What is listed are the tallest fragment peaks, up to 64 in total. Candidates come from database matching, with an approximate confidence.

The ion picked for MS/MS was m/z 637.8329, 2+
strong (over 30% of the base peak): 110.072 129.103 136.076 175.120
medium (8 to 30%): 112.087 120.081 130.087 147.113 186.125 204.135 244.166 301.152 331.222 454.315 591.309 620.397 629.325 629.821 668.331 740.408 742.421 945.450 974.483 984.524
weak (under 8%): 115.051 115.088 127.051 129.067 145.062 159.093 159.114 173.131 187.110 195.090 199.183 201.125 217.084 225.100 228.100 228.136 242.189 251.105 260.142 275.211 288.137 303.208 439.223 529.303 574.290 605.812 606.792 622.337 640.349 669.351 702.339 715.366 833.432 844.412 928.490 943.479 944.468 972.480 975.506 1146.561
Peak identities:
m/z 129.103: y1-H2O
m/z 147.113: y1
m/z 204.135: y2
m/z 629.821: prec-NH3++ isotope
m/z 629.325: prec-NH3++
m/z 130.087: y1-NH3
m/z 186.125: b2
m/z 844.412: b8
m/z 1146.561: y11
m/z 303.208: y3
m/z 972.480: b9
m/z 187.110: y2-NH3
m/z 715.366: b7
m/z 944.468: a9
Candidates:
1. KGTLDAEEQVGK (prob. 0.99)
Mods: none
Chemical formula: C53H91N15O21
Precursor error: -0.1 ppm
Backbone bonds with an ion: 7 of 11
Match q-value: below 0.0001
Order not fixed by the main ion series: T3-E7

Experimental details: Proteins were proteolysed with trypsin. The fragmentation method was HCD.